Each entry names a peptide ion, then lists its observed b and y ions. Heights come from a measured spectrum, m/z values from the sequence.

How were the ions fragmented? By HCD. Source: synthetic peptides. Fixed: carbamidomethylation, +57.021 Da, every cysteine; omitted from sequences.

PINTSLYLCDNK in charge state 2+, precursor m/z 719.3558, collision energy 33
147.113 : 84 "y1"
211.144 : 71 "b2"
261.156 : 65 "y2"
325.187 : 58 "b3"
376.183 : 43 "y3"
426.235 : 28 "b4"
536.213 : 44 "y4"
649.297 : 70 "y5"
812.361 : 100 "y6"
1012.477 : 77 "y8"
1113.525 : 48 "y9"
1227.567 : 82 "y10"

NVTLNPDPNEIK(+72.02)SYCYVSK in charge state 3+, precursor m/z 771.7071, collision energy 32
147.113 : 56 "y1"
214.119 : 100 "b2"
234.145 : 54 "y2"
315.166 : 44 "b3"
333.213 : 33 "y3"
428.250 : 23 "b4"
453.705 : 1 "y7^2+"
496.277 : 32 "y4"
542.293 : 42 "b5"
610.305 : 3 "y9^2+"
639.346 : 4 "b6"
656.307 : 5 "y5"
674.826 : 11 "y10^2+"
754.373 : 60 "b7"
837.888 : 2 "y13^2+"
851.426 : 16 "b8"
965.469 : 4 "b9"
990.954 : 1 "b16^2+"
1084.004 : 2 "b18^2+"
1094.511 : 14 "b10"
1207.595 : 9 "b11"
1348.645 : 2 "y10"

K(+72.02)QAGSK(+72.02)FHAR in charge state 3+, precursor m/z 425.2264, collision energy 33
175.119 : 31 "y1"
192.111 : 11 "y3^2+"
246.156 : 34 "y2"
265.645 : 4 "y4^2+"
329.182 : 12 "b2"
365.703 : 12 "y5^2+"
383.215 : 48 "y3"
409.219 : 12 "y6^2+"
437.730 : 19 "y7^2+"
457.241 : 100 "b4"
473.249 : 13 "y8^2+"
514.762 : 7 "b8^2+"
530.283 : 59 "y4"
544.273 : 1 "b5"
730.399 : 15 "y5"
817.432 : 18 "y6"
874.453 : 19 "y7"
945.490 : 6 "y8"